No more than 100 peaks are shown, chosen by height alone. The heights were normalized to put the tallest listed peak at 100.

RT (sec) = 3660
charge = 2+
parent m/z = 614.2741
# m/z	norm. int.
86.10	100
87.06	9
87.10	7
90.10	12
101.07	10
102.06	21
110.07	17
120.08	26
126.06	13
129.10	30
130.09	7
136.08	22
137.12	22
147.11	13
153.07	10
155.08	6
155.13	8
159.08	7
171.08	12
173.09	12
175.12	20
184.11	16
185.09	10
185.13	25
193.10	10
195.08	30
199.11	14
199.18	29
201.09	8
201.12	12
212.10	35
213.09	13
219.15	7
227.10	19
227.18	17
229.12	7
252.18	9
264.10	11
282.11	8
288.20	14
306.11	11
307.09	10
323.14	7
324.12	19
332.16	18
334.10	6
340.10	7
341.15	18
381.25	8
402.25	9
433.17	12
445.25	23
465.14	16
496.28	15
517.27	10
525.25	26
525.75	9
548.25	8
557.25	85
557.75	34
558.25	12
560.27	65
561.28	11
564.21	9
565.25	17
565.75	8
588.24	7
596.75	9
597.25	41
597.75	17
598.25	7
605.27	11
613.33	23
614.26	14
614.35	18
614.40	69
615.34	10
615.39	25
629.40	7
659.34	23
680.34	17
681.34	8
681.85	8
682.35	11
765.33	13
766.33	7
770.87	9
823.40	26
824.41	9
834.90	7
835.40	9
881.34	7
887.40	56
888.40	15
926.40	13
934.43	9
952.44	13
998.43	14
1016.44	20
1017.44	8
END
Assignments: 185.13 -> y1 +R[+10.0083]; 332.16 -> y2 +M[+15.9949]; 445.25 -> y3 +I; 560.27 -> y4 +D; 659.34 -> y5 +V; 887.40 -> y6 +C[+125.0477]; 1016.44 -> y7 +E; 557.25 -> y8(2+) +P; 212.10 -> b2 +NP; 341.15 -> b3 +E; 381.25 -> y3-64; 496.28 -> y4-64; 823.40 -> y6-64; 952.44 -> y7-64; 998.43 -> y7-18; 525.25 -> y8-64(2+); 548.25 -> y8-18(2+); 195.08 -> b2-17; 323.14 -> b3-18; 324.12 -> b3-17; 87.06 -> a1; 184.11 -> a2; 605.27 -> precursor-18(2+); 86.10 -> Imm-L/I; 102.06 -> Imm-E; 87.10 -> Imm-L/I isotope; 525.75 -> y8-64(2+) isotope; 557.75 -> y8(2+) isotope; 558.25 -> y8(2+) 2nd isotope; 561.28 -> y4 isotope; 824.41 -> y6-64 isotope; 888.40 -> y6 isotope; 1017.44 -> y7 isotope
Matches:
1. NPEC[+125.0477]VDIM[+15.9949]R[+10.0083] (prob. 0.99)
Elemental formula: C43[13C]6H80N10[15N]4O18S2; Precursor error: +3.0 ppm; Bond coverage: 8 of 8; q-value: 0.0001; Protein: JIL-1 anchoring and stabilizing protein, isoform A (Jasper, Q9VAA9); Precursor neutral mass: 1226.534 Da; Order not shown by the fragments: none

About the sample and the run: Organism of origin: Drosophila melanogaster. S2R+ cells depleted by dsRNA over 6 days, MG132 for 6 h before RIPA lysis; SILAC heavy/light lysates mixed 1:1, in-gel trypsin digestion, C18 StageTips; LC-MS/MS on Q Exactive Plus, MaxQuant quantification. Sample conditions: strain: S2R+; material: cells; silac mix: Hakai knockdown (heavy) vs lacZ control knockdown (light), forward. Protein cleavage by trypsin. Acquired on Q Exactive Plus with HCD.